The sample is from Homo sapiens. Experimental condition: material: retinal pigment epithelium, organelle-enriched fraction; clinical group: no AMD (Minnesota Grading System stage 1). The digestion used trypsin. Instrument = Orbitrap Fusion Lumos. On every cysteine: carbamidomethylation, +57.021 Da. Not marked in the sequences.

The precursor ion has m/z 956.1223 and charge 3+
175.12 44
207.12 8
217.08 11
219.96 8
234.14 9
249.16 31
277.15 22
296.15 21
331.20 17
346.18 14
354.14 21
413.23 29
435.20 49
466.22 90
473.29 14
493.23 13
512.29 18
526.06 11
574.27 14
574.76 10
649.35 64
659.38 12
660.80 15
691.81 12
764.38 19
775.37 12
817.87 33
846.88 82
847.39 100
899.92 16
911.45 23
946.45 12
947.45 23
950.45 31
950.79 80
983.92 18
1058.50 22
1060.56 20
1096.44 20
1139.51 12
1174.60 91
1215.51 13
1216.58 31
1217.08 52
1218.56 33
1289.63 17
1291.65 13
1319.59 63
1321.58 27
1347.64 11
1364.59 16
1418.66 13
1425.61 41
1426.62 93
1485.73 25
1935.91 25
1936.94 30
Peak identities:
ion	m/z
y1 +R	175.12
y4 +LGQ	473.29
y6 +SV	659.38
y9 +CLQ	1060.56
y10 +N	1174.60
y11 +D	1289.63
y13 +PV	1485.73
y17	1935.91
y21 2+	1216.58
b3 +RYD	435.20
b4 2+ +R	296.15
b7 2+ +PQD	466.22
b9 2+ +SE	574.27
b14 2+	846.88
b16 2+ +NC	983.92
b11-NH3	1364.59
b19-NH3 2+	1139.51
precursor-NH3 3+	950.45
b14 2+ 13C	847.39
precursor-NH3 3+ 13C	950.79
y21 2+ 13C	1217.08
Proposed peptides: {"RYDRPQDSEFSPVDNCLQSVLGQR": "near certain"}
Modified residues: only the fixed ones
Chemical formula: C120H188N38O42S
Calculated mass: 2865.3464 Da
Explained intensity: 50%
Bond coverage: 12 of 23
Protein's organism: Homo sapiens
Observed mass: 2865.345 Da
Residues whose order the peaks leave open: R1-D3, P5-D7, S8-E9, F10-S11, P12-V13, L17-Q18, S19-V20, L21-Q23
Probably co-isolated: IYSEVTCFFDHVTHR, charge 2, m/z 955.94; its peaks: b2 277.15, y3 413.23, y4 512.29, y5 649.35, y6 764.38, y7 911.45, y10 1319.59, y11 1418.66